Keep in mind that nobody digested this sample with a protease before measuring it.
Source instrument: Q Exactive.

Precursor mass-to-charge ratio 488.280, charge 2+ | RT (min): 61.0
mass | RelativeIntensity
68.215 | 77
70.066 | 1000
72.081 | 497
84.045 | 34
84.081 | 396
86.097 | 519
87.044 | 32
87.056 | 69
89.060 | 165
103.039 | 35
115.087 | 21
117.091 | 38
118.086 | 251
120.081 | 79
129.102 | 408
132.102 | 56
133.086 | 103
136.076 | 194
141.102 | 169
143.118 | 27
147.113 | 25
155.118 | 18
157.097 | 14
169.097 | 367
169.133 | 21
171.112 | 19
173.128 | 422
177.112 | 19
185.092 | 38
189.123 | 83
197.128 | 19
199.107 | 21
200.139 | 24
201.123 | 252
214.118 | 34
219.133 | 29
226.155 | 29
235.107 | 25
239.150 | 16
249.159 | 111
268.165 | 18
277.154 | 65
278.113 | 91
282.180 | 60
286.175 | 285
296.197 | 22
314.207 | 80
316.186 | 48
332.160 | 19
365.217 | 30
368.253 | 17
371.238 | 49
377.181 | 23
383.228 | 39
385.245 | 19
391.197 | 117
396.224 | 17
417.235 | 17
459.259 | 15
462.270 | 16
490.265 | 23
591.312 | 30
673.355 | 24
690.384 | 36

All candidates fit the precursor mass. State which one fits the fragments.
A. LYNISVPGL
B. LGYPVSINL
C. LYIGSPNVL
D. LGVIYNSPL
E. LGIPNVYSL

A, i.e. LYNISVPGL. Ion types: b and y; matched: 8 for A, 2 for B, 2 for C, 3 for D and 3 for E.

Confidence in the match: 95%
Peak labels: 70.066 [immonium P], 72.081 [immonium V], 86.097 [immonium L/I], 87.056 [immonium N], 132.102 [y1], 136.076 [immonium Y], 169.133 [int VP-CO], 171.112 [y2-H2O], 173.128 [int IS-CO], 189.123 [y2], 197.128 [int VP], 201.123 [int IS], 249.159 [a2], 268.165 [y3-H2O], 277.154 [b2], 278.113 [int YN], 286.175 [y3], 385.245 [y4], 391.197 [b3], 591.312 [b5], 673.355 [b6-NH3], 690.384 [b6]